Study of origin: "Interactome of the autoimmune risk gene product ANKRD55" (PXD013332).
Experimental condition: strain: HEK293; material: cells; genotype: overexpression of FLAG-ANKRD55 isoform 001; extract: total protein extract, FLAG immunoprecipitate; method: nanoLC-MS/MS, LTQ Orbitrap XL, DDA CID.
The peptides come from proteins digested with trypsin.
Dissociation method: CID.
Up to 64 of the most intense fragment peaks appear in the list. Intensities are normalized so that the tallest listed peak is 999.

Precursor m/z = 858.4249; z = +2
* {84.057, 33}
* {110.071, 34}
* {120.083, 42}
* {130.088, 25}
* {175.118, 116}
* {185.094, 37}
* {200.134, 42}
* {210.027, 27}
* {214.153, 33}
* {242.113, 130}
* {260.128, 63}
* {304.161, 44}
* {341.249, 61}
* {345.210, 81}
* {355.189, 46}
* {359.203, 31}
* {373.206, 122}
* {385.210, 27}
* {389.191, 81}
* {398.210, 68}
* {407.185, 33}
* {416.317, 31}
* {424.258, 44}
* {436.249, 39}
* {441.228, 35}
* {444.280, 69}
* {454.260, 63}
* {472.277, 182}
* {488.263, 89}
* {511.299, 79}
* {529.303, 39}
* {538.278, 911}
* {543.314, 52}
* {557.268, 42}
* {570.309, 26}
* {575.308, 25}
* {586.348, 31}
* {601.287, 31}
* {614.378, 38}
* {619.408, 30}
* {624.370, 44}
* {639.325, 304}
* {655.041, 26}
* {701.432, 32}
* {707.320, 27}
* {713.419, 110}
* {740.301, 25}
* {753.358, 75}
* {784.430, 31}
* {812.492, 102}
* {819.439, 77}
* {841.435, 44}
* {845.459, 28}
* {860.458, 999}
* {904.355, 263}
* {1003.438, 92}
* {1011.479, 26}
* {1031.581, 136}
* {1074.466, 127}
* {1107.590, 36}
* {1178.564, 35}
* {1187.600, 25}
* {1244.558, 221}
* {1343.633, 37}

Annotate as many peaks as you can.
175.118 y1 +R; 304.161 y2 +E; 441.228 y3 +H; 538.278 y4 +P; 639.325 y5 +T; 753.358 y6 +N; 904.355 y7 +C[Trioxidation]; 1003.438 y8 +V; 1074.466 y9 +A; 1244.558 y11 +GL; 1343.633 y12 +V; 260.128 b3 +TTG; 373.206 b4 +L; 472.277 b5 +V; 529.303 b6 +G; 713.419 b8 +LA; 812.492 b9 +V; 1178.564 b12 +C[Trioxidation]NT; 185.094 b2-H2O; 242.113 b3-H2O; 454.260 b5-H2O; 624.370 b7-H2O; 444.280 a5; 110.071 H immonium

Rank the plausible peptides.
- TTGLVGLAVC[Trioxidation]NTPHER: 0.90

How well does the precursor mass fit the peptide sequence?
Calculated m/z 858.4227 implies an error of +2.6 ppm.

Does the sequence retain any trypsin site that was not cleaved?
Zero.

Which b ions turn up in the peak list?
b3, b4, b5, b6, b8, b9 and b12.

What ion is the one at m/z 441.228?
That peak, m/z 441.228, is y3: the last 3 residues (HER), charge 1+.